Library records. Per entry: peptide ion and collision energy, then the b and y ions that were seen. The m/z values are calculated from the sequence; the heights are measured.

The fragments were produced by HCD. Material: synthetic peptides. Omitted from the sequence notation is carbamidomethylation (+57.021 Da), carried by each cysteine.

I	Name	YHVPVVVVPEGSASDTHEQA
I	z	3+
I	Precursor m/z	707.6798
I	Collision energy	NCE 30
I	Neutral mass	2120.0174
m/z,relative abundance,ion
218.114,5,y2
301.130,27,b2
347.156,3,y3
348.197,7,b6++
397.732,12,b7++
400.198,68,b3
447.266,2,b8++
484.215,11,y4
566.231,1,y11++
585.263,17,y5
596.319,16,b5
614.757,100,y12++
664.292,7,y13++
695.388,70,b6
700.290,6,y6
787.322,18,y7
794.456,84,b7
858.359,9,y8
861.421,1,y17++
893.524,44,b8
945.391,7,y9
1002.412,27,y10
1131.455,10,y11
1228.508,52,y12
1327.576,2,y13

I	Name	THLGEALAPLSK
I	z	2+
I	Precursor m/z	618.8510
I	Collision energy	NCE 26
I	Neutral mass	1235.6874
m/z,relative abundance,ion
147.113,4,y1
234.145,12,y2
239.114,100,b2
347.229,2,y3
352.198,54,b3
397.214,1,b8++
409.219,4,b4
444.282,41,y4
445.740,2,b9++
515.319,12,y5
538.262,9,b5
545.798,1,b11++
568.327,29,y11++
609.299,8,b6
628.403,8,y6
699.440,12,y7
722.383,10,b7
793.420,26,b8
828.483,7,y8
885.504,69,y9
998.588,84,y10
1003.557,6,b10
1090.589,3,b11

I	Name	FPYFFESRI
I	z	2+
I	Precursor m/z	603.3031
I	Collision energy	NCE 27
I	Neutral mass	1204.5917
m/z,relative abundance,ion
245.128,27,b2
375.235,14,y3
408.192,22,b3
481.243,3,y7++
504.278,14,y4
529.769,100,y8++
537.756,4,b8++
555.260,8,b4
651.346,52,y5
702.329,1,b5
798.414,76,y6
831.371,2,b6
961.478,82,y7
1058.531,17,y8

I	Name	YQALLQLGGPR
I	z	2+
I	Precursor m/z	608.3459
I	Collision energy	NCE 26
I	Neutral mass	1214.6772
m/z,relative abundance,ion
272.172,2,y2
292.129,58,b2
329.193,6,y3
363.166,34,b3
386.215,17,y4
462.785,1,y9++
476.250,12,b4
499.299,12,y5
526.814,5,y10++
589.334,5,b5
627.357,30,y6
717.393,4,b6
740.441,40,y7
830.477,3,b7
853.525,31,y8
887.499,2,b8
924.562,100,y9
1052.621,1,y10

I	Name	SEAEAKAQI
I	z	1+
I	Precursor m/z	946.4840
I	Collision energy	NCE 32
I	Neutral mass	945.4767
m/z,relative abundance,ion
217.082,28,b2
288.119,37,b3
417.162,49,b4
459.293,33,y4
488.199,39,b5
530.330,24,y5
616.294,15,b6
687.331,100,b7
815.389,42,b8

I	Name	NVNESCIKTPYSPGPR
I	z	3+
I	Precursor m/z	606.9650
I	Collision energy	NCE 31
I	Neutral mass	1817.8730
m/z,relative abundance,ion
175.119,8,y1
213.627,3,y4++
214.119,27,b2
272.172,6,y2
328.162,4,b3
329.193,4,y3
387.201,8,y7++
426.246,28,y4
437.725,3,y8++
457.204,2,b4
501.772,7,y9++
513.278,17,y5
572.277,4,b10++
638.329,8,y11++
676.341,9,y6
681.845,28,y12++
746.367,18,y13++
773.394,93,y7
803.388,100,y14++
852.922,6,y15++
874.442,51,y8
1002.537,33,y9
1115.621,9,y10
1275.651,3,y11
1362.683,2,y12

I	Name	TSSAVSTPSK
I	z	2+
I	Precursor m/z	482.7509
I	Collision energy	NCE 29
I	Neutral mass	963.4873
m/z,relative abundance,ion
147.113,14,y1
189.087,49,b2
276.119,4,b3
331.198,46,y3
347.156,15,b4
432.245,6,y4
446.225,4,b5
519.277,54,y5
618.346,45,y6
689.383,35,y7
776.415,100,y8
863.447,19,y9

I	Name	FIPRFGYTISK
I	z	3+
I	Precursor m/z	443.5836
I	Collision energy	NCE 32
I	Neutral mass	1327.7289
m/z,relative abundance,ion
147.113,16,y1
234.145,35,y2
261.160,7,b2
347.229,4,y3
448.277,3,y4
486.269,1,y8++
534.795,100,y9++
591.338,3,y10++
815.430,3,y7